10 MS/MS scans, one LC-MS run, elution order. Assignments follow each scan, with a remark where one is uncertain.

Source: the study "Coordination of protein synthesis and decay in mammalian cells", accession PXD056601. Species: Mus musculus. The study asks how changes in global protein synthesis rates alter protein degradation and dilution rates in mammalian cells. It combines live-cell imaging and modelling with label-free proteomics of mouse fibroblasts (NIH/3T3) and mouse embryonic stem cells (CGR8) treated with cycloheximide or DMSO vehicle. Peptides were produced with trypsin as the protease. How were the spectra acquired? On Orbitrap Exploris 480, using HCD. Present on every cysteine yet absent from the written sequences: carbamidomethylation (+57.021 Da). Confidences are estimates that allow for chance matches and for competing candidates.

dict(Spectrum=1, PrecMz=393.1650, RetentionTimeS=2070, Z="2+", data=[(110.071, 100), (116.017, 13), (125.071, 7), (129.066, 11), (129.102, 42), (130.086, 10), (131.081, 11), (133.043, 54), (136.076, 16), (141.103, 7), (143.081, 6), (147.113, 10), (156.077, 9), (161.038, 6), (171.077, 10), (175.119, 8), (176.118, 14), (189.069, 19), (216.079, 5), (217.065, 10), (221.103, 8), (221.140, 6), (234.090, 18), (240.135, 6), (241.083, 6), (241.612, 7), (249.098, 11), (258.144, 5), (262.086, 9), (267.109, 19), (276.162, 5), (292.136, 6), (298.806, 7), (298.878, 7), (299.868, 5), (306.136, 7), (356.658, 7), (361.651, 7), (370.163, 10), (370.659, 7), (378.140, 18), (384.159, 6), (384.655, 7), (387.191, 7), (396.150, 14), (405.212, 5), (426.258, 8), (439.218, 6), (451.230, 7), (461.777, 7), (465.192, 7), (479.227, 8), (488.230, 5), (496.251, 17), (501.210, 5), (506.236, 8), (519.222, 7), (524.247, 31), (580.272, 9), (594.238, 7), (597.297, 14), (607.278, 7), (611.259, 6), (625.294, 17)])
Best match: unidentified

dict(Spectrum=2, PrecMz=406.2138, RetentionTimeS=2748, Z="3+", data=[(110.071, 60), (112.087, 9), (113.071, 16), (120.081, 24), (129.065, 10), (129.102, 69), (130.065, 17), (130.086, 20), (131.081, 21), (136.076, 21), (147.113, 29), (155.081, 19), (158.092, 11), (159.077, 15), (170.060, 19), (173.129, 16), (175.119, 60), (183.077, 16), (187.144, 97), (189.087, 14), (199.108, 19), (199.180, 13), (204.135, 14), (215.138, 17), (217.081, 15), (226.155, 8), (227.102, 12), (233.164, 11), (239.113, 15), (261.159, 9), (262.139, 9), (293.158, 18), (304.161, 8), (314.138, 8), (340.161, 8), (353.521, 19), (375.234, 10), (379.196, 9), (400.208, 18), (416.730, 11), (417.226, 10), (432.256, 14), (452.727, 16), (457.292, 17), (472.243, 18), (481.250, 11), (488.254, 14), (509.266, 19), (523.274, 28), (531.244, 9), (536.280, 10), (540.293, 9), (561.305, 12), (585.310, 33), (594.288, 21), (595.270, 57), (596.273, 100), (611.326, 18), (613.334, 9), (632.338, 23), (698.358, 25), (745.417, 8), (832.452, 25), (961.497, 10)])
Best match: GTPESLAEKER, 0.90
Elemental formula: C50H85N15O20
Mass error: +8.2 ppm
Explained intensity: 22%
Order taken from the database: G1-T2
Peak annotations: 175.12 -> y1, 304.16 -> y2, 432.26 -> y3, 561.31 -> y4, 632.34 -> y5, 745.42 -> y6, 832.45 -> y7, 416.73 -> y7(2+), 961.50 -> y8, 481.25 -> y8(2+), 353.52 -> y9(3+), 159.08 -> b2, 158.09 -> y1-NH3, 472.24 -> y8-H2O(2+), 131.08 -> a2, 400.21 -> prec-H2O(3+), 112.09 -> immonium R-NH3

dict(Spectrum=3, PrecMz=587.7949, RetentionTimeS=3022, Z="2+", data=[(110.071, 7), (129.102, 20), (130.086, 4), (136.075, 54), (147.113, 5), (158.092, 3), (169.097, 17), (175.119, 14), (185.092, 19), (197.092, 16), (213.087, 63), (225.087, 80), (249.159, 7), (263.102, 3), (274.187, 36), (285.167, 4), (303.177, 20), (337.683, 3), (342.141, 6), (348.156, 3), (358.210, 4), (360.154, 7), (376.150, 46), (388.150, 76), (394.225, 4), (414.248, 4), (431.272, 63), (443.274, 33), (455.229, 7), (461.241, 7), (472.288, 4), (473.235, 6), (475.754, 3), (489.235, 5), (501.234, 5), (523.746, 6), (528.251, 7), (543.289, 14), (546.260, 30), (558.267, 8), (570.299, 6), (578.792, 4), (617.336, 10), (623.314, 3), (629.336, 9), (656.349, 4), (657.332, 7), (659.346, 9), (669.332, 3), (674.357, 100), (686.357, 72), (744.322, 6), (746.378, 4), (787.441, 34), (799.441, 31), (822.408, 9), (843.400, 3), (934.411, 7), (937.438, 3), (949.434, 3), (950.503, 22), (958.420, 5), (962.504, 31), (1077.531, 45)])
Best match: unidentified

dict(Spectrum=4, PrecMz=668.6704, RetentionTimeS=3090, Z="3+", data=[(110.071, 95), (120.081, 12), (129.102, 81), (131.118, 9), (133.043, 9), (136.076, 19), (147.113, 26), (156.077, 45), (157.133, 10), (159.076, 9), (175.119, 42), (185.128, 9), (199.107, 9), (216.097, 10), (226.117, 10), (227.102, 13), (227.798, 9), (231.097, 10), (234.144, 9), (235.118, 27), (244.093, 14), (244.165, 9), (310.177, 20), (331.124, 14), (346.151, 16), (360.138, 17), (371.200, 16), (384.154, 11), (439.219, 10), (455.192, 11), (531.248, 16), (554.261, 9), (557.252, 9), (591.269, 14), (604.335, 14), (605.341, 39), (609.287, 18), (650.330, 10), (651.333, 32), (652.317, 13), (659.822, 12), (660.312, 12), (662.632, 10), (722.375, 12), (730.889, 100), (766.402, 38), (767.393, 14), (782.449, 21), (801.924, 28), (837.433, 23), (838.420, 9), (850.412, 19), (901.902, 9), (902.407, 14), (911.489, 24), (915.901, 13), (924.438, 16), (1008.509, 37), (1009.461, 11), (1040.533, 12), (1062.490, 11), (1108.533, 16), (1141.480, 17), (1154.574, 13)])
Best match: no peptide assigned

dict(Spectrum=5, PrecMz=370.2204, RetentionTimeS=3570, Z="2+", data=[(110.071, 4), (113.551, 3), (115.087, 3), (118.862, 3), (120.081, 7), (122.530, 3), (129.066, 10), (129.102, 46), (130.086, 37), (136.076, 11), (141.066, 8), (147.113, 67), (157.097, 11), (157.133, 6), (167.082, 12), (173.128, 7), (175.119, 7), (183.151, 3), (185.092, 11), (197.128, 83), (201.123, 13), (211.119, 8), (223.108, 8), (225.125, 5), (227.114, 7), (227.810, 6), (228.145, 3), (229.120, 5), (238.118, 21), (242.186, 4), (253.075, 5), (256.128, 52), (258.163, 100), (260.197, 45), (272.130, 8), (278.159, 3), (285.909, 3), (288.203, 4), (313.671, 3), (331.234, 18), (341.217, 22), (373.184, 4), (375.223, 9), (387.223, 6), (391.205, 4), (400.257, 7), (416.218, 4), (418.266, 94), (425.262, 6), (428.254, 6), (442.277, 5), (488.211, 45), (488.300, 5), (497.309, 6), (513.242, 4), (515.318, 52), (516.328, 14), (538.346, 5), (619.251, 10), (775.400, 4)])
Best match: no confident match

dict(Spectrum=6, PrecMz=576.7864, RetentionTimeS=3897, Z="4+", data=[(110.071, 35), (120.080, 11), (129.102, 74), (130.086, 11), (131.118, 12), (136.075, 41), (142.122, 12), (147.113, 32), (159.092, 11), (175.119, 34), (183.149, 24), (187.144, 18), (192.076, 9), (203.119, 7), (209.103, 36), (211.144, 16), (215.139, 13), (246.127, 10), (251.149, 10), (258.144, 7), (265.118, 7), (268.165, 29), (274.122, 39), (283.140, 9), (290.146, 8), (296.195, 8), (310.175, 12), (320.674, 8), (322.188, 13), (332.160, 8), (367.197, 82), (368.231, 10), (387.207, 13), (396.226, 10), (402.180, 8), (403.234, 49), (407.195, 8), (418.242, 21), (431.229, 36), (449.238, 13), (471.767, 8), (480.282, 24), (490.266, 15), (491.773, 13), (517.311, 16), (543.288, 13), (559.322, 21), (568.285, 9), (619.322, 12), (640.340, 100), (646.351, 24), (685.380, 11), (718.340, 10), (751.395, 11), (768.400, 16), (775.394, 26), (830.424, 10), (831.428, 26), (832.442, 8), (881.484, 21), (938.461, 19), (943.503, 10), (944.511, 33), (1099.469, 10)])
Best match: none found

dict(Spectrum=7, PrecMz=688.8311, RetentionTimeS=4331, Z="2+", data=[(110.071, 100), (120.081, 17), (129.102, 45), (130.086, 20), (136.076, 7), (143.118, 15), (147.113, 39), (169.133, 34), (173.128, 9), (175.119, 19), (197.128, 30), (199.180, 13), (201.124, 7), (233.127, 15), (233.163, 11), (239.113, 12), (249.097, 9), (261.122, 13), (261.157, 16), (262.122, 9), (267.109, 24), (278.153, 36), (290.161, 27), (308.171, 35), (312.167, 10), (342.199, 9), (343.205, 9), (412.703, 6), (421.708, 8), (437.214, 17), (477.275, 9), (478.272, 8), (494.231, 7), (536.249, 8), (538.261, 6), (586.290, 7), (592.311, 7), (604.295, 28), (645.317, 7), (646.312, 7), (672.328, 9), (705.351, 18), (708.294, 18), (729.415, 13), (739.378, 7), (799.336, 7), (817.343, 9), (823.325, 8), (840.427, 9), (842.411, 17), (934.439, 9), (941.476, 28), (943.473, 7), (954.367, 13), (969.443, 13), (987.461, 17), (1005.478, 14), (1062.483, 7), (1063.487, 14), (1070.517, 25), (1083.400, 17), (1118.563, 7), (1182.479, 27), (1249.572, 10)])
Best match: none found

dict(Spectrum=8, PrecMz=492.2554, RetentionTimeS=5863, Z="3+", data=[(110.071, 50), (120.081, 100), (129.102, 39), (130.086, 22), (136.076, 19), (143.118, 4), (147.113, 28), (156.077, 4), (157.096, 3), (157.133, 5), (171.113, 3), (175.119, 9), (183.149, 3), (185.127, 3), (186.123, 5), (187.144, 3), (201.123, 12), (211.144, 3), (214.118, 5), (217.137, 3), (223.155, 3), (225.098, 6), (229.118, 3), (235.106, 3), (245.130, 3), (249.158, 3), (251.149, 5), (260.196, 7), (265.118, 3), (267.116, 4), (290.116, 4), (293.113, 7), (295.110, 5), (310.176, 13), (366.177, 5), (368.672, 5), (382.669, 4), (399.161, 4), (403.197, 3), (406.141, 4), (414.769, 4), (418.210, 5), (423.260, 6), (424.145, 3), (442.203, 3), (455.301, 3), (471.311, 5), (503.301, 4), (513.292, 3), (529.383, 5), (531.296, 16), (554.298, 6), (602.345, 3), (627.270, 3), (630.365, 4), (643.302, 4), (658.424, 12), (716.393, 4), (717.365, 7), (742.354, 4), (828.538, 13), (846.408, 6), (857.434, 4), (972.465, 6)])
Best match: none found

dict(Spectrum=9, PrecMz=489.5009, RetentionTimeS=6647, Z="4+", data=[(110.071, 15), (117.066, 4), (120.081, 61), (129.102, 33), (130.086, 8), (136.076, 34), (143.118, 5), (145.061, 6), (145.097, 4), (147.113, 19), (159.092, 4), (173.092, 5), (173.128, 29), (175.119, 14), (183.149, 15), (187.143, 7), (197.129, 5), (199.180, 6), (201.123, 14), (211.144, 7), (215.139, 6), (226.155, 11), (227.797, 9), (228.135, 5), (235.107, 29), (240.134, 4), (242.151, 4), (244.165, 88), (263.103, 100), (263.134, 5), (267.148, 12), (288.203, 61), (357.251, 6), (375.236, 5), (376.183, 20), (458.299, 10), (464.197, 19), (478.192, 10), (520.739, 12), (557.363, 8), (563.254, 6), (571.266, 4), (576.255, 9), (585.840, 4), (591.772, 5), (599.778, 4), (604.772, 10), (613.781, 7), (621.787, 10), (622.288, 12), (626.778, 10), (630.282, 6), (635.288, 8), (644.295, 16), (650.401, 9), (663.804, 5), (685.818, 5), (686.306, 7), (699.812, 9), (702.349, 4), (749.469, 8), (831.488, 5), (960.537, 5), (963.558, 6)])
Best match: no peptide assigned

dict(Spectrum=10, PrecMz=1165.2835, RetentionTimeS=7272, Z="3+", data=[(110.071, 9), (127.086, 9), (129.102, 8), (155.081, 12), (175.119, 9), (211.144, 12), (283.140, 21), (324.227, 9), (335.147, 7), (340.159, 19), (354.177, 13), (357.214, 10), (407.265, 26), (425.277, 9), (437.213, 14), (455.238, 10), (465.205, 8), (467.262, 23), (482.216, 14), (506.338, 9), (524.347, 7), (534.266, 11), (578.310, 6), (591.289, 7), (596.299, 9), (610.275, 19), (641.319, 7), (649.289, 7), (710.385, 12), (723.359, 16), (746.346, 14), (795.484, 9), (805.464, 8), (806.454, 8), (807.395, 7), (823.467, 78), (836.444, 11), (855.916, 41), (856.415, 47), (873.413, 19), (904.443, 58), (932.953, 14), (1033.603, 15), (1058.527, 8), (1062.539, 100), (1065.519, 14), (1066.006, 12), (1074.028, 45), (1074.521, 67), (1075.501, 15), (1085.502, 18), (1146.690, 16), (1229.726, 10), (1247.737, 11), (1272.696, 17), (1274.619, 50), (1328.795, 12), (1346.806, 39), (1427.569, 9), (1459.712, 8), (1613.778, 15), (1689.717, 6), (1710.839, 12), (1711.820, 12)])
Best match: not identified